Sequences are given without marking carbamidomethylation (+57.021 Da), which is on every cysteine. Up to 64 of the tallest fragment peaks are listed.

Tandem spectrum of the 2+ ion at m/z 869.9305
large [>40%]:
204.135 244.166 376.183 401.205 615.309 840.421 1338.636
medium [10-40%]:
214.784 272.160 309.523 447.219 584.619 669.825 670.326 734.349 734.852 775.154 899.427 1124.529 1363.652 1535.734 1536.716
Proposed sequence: K(lac)AEGGGGGGRPGAPAAGDGK
Match confidence: 40%
Annotated peaks: 204.135 -> y(2); 244.166 -> a(2); 272.160 -> b(2); 376.183 -> y(4); 401.205 -> b(3); 447.219 -> y(5); 615.309 -> y(7); 669.825 -> y(17)^2; 670.326 -> y(17)^2 13C; 734.349 -> y(18)^2; 734.852 -> y(18)^2 13C; 840.421 -> y(10); 899.427 -> b(10); 1124.529 -> b(13); 1338.636 -> y(17); 1363.652 -> b(16); 1535.734 -> b(18)

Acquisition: The sample comes from Homo sapiens. Conditions of this sample: strain: HepG2; material: cells; health: hepatoblastoma; genotype: wild type; extract: lysine lactylation peptide enrichment (pan anti-Kla). Proteolytic enzyme: trypsin. Instrument used: Q Exactive HF. Fragmentation used: HCD.